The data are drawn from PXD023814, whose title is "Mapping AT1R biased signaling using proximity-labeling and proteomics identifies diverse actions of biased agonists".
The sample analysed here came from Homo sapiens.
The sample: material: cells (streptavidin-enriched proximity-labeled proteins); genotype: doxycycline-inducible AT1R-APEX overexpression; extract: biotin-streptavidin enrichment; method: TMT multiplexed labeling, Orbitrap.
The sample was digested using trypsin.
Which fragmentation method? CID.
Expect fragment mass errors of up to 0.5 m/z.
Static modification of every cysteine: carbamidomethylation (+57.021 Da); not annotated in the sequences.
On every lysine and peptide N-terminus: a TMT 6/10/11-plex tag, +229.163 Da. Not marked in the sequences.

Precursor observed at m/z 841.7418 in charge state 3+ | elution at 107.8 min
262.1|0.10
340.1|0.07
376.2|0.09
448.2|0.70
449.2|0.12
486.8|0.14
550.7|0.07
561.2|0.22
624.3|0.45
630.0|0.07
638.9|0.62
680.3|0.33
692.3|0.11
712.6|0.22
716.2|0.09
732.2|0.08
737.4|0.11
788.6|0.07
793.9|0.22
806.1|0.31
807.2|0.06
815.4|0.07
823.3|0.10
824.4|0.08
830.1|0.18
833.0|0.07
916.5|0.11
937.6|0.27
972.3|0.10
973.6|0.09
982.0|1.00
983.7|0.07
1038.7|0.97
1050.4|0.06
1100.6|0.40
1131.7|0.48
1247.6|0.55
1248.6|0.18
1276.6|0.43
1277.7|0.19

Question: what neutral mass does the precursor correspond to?
2522.204 Da, the result of (m/z minus 1.00728) times 3.

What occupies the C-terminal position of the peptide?
Residue: arginine (R).

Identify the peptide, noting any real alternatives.
ATFMYEQFPELMNMLWSR
Posterior probability: 99%

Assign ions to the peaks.
ion	m/z
y2	262.1
y3	448.2
y4	561.2
y5	692.3
y7	937.6
y8	1050.4
y10	1276.6
y10++	638.9
y11++	712.6
b4	680.3
b6	972.3
b6++	486.8
b7	1100.6
b7++	550.7
b8	1247.6
b8++	624.3
b10++	737.4
b11++	793.9
b13++	916.5
b14++	982.0
b15++	1038.7
b16++	1131.7
a5	815.4
y3 iso1	449.2
b8 iso1	1248.6
y10 iso1	1277.7

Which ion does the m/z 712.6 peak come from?
The ion y11++ accounts for m/z 712.6: the last 11 residues (FPELMNMLWSR), charge 2+.

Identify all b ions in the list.
b4, b6, b7, b8, b10, b11, b13, b14, b15 and b16.

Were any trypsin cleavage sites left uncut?
No site was missed.

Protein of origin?
Clathrin interactor 1 (CLINT1, Q14677), residues 50 to 67.